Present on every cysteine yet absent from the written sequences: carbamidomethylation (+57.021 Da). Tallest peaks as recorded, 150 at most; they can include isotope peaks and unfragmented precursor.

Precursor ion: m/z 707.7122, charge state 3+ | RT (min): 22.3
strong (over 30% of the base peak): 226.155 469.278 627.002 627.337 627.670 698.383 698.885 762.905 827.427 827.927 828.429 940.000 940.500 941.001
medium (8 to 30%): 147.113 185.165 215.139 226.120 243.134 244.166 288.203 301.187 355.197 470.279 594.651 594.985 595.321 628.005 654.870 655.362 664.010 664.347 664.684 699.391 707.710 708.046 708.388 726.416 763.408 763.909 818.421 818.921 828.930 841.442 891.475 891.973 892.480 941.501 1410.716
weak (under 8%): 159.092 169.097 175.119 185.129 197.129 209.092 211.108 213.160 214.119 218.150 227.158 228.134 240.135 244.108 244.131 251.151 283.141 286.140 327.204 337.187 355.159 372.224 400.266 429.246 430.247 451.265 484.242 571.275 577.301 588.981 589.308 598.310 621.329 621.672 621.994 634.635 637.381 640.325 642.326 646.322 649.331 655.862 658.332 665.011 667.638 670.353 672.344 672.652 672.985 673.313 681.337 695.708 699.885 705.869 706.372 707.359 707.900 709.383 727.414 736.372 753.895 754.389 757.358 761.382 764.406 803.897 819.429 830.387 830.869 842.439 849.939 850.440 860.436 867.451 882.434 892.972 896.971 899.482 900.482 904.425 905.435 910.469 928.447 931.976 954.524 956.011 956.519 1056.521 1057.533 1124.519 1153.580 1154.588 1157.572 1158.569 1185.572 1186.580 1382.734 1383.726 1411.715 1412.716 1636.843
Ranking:
  LEPKEESPTRIN[Deamidated]GSIPAGPK, 99%
Modified residues: deamidation on N12 | Chemical formula: C92H153N25O32 | Theoretical neutral mass: 2120.1113 Da | Taxon: Homo sapiens | Order not shown by the fragments: L1-E2, P8-R10, G13-I15
Identified fragments:
| m/z | ion |
|---|---|
| 147.113 | y1 |
| 169.097 | PA internal |
| 215.139 | a2 |
| 226.120 | PAG internal |
| 226.155 | y2-H2O |
| 227.158 | y2-H2O isotope |
| 243.134 | b2 |
| 244.166 | y2 |
| 286.140 | SPT internal |
| 301.187 | y3 |
| 355.197 | y4-NH3 |
| 372.224 | y4 |
| 469.278 | y5 |
| 470.279 | y5 isotope |
| 484.242 | EPKE internal |
| 571.275 | PKEES internal |
| 594.651 | y17+++ |
| 594.985 | y17+++ isotope |
| 595.321 | y17+++ 2nd isotope |
| 627.002 | y18+++ |
| 627.337 | y18+++ isotope |
| 627.670 | y18+++ 2nd isotope |
| 628.005 | y18+++ 3rd isotope |
| 654.870 | y13++ |
| 698.383 | y14++ |
| 698.885 | y14++ isotope |
| 699.391 | y14++ 2nd isotope |
| 707.710 | precursor+++ |
| 708.046 | precursor+++ isotope |
| 726.416 | y8 |
| 727.414 | y8 isotope |
| 753.895 | y15-H2O++ |
| 754.389 | y15-NH3++ |
| 761.382 | b14-H2O++ |
| 762.905 | y15++ |
| 763.408 | y15++ isotope |
| 763.909 | y15++ 2nd isotope |
| 764.406 | y15++ 3rd isotope |
| 818.421 | b15-NH3++ |
| 818.921 | b15-NH3++ isotope |
| 819.429 | b15-NH3++ 2nd isotope |
| 827.427 | y16++ |
| 827.927 | y16++ isotope |
| 828.429 | y16++ 2nd isotope |
| 828.930 | y16++ 3rd isotope |
| 841.442 | y9 |
| 842.439 | y9 isotope |
| 891.475 | y17++ |
| 891.973 | y17++ isotope |
| 892.480 | y17++ 2nd isotope |
| 940.000 | y18++ |
| 940.500 | y18++ isotope |
| 941.001 | y18++ 2nd isotope |
| 941.501 | y18++ 3rd isotope |
| 954.524 | y10 |

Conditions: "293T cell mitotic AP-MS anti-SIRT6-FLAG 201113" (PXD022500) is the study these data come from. Source species: Homo sapiens. Sample conditions: strain: HEK293T; material: cells; treatment: paclitaxel (mitotic arrest); time: mitosis; medium: DMEM with 10% fetal bovine serum; extract: anti-FLAG immunoprecipitation, in-gel digest. Peptides were produced with trypsin as the protease. Run on Q Exactive HF, fragmented with HCD.